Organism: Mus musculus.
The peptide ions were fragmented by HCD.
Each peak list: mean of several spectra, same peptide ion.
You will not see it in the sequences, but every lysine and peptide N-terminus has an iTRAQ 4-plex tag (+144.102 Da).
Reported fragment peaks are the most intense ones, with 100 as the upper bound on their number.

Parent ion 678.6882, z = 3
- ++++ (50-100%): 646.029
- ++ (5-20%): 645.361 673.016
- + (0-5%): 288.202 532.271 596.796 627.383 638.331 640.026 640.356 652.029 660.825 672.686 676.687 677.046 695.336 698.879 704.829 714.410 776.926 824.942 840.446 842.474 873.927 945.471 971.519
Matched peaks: 288.20 [y2 +LR]; 627.38 [y5 +PLE]; 714.41 [y6 +S]; 842.47 [y7 +Q]; 971.52 [y8 +E]; 698.88 [y12++]; 776.93 [y13++ +R]; 532.27 [b8++]; 596.80 [b9++ +E]; 660.83 [b10++ +Q]; 873.93 [b14++]; 695.34 [b11-H2O++]; 824.94 [b14-H3PO4++]; 646.03 [precursor-H3PO4+++]; 672.69 [precursor-H2O+++]; 673.02 [precursor-NH3+++]
Proposed peptides:
1. LGS(+79.97)RPSIQEQSPLELR - 80%
2. LGSRPS(+79.97)IQEQSPLELR - 10%
Protein: Xin actin-binding repeat-containing protein 1 (Xirp1, O70373)
Species: Mus musculus